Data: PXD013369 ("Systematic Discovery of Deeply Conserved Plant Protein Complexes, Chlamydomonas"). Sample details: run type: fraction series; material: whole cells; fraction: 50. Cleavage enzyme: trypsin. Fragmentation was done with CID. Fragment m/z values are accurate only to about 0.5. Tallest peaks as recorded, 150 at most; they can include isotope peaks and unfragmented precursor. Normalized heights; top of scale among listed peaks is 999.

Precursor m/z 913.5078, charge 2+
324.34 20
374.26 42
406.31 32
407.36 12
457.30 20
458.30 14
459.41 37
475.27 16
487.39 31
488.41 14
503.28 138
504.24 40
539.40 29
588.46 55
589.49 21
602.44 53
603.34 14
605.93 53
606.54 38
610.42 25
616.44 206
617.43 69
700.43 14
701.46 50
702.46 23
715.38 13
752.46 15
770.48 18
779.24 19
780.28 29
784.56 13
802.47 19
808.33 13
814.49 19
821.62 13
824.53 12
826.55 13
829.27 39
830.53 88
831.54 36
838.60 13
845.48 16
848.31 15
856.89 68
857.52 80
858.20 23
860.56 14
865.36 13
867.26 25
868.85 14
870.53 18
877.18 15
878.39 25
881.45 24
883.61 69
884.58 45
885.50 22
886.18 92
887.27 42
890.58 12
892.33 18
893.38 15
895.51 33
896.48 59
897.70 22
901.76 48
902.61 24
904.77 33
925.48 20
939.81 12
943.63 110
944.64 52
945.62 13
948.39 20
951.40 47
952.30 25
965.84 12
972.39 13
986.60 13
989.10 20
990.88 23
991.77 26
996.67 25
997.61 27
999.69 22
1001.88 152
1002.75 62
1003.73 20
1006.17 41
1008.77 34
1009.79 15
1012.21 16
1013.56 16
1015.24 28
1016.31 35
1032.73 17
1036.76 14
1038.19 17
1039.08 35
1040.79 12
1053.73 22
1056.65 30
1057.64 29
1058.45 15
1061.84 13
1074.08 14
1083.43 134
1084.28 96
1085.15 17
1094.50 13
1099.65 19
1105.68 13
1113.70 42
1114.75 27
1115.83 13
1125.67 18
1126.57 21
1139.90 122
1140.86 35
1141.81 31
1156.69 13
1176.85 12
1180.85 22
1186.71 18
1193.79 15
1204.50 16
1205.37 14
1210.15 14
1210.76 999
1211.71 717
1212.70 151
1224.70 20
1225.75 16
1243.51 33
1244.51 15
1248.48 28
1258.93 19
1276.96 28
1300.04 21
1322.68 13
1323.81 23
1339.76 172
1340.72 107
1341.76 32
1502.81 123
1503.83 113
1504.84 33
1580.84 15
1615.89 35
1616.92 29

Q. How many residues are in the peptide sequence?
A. It has 16 residues.

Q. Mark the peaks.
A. y4 (503.28), y5 +V (602.44), y6 +V (701.46), y7 +E (830.53), y8 +L (943.63), y9 +L (1056.65), y10 +G (1113.70), y11 +P (1210.76), y11++ (605.93), y12 +E (1339.76), y13 +Y (1502.81), y14 +I (1615.89), b4 (487.39), b5 +E (616.44), b8 +PGL (883.61), b9 +L (996.67), b11 +EV (1224.70), b12 +V (1323.81), a4 (459.41), a5 (588.46), b4 iso1 (488.41), y4 iso1 (504.24), y5 iso1 (603.34), b5 iso1 (617.43), y6 iso1 (702.46), y7 iso1 (831.54), b8 iso1 (884.58), y8 iso1 (944.64), y10 iso1 (1114.75), y11 iso1 (1211.71), b11 iso1 (1225.75), y12 iso1 (1340.72), y13 iso1 (1503.83), y14 iso1 (1616.92)

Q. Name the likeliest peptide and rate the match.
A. LPIYEPGLLEVVQEAR
P(correct): 0.99

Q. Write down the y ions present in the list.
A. y4, y5, y6, y7, y8, y9, y10, y11, y12, y13 and y14.